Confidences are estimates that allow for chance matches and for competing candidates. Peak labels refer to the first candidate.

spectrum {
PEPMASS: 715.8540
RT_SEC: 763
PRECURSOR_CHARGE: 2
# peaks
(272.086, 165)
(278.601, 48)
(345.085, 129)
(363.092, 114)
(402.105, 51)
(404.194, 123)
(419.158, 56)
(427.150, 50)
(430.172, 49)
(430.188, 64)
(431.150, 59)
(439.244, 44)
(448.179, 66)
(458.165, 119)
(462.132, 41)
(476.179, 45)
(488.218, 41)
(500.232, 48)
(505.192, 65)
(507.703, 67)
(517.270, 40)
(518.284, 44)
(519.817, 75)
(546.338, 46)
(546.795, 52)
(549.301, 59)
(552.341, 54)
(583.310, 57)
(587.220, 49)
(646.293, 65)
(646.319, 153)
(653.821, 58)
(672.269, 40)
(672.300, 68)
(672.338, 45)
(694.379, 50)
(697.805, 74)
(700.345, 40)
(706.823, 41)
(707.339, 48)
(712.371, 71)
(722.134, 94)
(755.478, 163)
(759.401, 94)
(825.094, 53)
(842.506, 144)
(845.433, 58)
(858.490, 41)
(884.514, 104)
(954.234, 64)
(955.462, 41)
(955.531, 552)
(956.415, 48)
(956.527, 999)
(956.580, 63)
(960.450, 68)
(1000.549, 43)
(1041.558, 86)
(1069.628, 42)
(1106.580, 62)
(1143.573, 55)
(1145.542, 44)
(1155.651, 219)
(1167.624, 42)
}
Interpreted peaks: 345.085 = b3-H2O | 363.092 = b3 | 404.194 = y3 | 458.165 = b4-H2O | 476.179 = b4 | 646.319 = y5 | 672.300 = b6 | 707.339 = prec-NH3++ | 712.371 = int. PVIELC[Carbamidomethyl] | 759.401 = y6 | 858.490 = y7 | 955.531 = y8 | 1155.651 = y10
Leading candidate: DC[Carbamidomethyl]SIPVIELC[Carbamidomethyl]PK
ID confidence: secure
Elemental formula: C61H103N15O20S2 | Calculated monoisotopic mass: 1429.6945 Da | Explained intensity: 30% | Backbone bonds with an ion: 7 of 11 | From protein: Beta/gamma crystallin domain-containing protein 3 (Crybg3, Q80W49) | Residues: 418-429 | Neutral mass: 1429.693 Da | Order not shown by the fragments: D1-C2, E8-L9, C10-K12

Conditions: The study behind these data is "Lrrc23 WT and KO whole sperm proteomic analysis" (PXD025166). organism=Mus musculus. Conditions of this sample: material: sperm; genotype: wild type; extract: urea lysate, trypsin digest. For digestion, trypsin was used. Acquisition was done on timsTOF Pro.